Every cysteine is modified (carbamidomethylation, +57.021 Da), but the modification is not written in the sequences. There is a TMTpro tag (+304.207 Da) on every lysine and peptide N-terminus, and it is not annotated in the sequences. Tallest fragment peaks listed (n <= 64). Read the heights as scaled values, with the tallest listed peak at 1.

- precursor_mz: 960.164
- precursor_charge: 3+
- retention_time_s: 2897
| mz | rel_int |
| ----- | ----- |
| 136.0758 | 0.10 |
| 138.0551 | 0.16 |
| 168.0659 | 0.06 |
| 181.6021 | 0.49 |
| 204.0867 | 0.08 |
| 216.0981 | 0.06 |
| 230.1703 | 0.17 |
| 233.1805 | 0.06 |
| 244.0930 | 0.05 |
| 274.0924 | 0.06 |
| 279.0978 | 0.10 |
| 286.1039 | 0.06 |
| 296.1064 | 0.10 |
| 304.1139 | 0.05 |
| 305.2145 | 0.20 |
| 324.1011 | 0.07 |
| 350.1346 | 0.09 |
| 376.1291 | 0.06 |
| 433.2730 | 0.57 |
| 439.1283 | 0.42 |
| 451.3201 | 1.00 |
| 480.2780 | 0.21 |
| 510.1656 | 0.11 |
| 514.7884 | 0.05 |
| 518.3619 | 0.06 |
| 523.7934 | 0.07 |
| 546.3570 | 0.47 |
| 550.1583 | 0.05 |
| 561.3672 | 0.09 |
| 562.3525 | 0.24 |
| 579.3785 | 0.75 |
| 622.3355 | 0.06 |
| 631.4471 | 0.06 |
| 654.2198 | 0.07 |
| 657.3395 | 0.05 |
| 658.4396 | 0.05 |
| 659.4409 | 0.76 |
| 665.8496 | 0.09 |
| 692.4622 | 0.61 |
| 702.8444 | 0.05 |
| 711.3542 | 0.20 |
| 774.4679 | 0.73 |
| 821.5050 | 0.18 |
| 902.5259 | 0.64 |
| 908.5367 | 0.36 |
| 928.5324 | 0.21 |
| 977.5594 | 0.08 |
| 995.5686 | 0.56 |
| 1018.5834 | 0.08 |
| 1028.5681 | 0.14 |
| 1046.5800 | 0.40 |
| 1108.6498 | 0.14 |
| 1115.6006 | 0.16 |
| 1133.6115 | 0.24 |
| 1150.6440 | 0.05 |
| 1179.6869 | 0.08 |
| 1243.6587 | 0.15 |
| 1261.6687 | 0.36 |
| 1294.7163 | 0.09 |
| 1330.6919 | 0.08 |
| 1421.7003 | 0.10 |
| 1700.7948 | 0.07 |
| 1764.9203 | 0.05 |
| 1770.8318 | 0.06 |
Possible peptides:
1. QLLDQGSSQCYDALSSELQK (confidence 99%)
PTMs: only the fixed ones; Molecular formula: C110[13C]14H202N28[15N]4O43S; Calculated monoisotopic mass: 2877.4675 Da; Cleavages seen: 18 of 19; Organism: Mus musculus; Neutral mass: 2877.470 Da
What each peak is: 451.3201 = y1+ | 579.3785 = y2+ | 692.4622 = y3+ | 821.5050 = y4+ | 908.5367 = y5+ | 995.5686 = y6+ | 1108.6498 = y7+ | 1179.6869 = y8+ | 1294.7163 = y9+ | 433.2730 = b1+ | 546.3570 = b2+ | 659.4409 = b3+ | 774.4679 = b4+ | 902.5259 = b5+ | 1046.5800 = b7+ | 1133.6115 = b8+ | 1261.6687 = b9+ | 1421.7003 = b10+ | 1770.8318 = b13+ | 561.3672 = y2-H2O+ | 562.3525 = y2-NH3+ | 977.5594 = y6-H2O+ | 1028.5681 = b7-H2O+ | 1115.6006 = b8-H2O+ | 1243.6587 = b9-H2O+ | 518.3619 = a2+ | 631.4471 = a3+ | 1018.5834 = a7+ | 216.0981 = int(SQ) | 244.0930 = int(DQ) | 279.0978 = int(YD) | 286.1039 = int(SSE-H2O) | 296.1064 = int(CY-CO) | 304.1139 = int(SSE) | 324.1011 = int(CY) | 350.1346 = int(YDA) | 376.1291 = int(SQC) | 439.1283 = int(CYD) | 510.1656 = int(CYDA) | 136.0758 = immonium Y | 305.2145 = intact tag

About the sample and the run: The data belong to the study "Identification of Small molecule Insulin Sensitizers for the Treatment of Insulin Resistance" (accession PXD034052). In terms of species, the sample is from Mus musculus. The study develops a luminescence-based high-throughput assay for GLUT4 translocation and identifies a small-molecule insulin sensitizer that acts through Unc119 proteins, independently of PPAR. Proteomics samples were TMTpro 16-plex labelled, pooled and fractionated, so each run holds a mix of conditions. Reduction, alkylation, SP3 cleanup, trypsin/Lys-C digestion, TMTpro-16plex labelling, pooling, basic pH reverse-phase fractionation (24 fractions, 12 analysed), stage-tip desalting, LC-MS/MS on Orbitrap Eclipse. Experimental condition: multiplex: pooled TMTpro-16plex channels of mixed experimental conditions. Digest: trypsin. Instrument used: Orbitrap Eclipse. Fragmentation used: HCD.